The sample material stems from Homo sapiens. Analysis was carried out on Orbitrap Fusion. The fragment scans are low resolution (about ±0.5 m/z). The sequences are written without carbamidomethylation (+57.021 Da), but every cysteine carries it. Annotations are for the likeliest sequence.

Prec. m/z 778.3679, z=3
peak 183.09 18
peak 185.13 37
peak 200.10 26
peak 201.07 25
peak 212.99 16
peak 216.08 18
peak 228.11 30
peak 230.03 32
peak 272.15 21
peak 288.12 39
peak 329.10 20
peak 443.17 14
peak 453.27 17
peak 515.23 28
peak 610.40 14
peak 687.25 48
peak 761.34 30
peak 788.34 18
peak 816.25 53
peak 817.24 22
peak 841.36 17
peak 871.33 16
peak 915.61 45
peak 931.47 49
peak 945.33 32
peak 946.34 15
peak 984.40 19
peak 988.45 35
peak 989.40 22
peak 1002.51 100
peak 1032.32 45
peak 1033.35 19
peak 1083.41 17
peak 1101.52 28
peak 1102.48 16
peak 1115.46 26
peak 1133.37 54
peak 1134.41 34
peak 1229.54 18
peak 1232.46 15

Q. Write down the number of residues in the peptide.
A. Residues: 20.

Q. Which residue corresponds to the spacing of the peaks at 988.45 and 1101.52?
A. Between the peaks lies a gap of 113.07, matching leucine or isoleucine (L/I), for which the residue mass is 113.08.

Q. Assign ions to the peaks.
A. 183.09 [b2-H2O], 185.13 [y1], 272.15 [y2], 515.23 [y4], 687.25 [y6], 816.25 [y7], 817.24 [y7+i], 841.36 [b7], 945.33 [y8], 946.34 [y8+i], 988.45 [b8], 989.40 [b8+i], 1032.32 [y9], 1033.35 [y9+i], 1101.52 [b9], 1115.46 [y10-H2O], 1133.37 [y10], 1134.41 [y10+i], 1232.46 [y11]

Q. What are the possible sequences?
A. EALK(+8)EFDFLVTSEEGDNESR(+10) - secure, 99%

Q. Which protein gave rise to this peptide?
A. Striatin (STRN, O43815), residues 283 to 302.

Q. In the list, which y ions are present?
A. y1, y2, y4, y6, y7, y8, y9, y10 and y11.

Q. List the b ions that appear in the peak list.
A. b7, b8 and b9.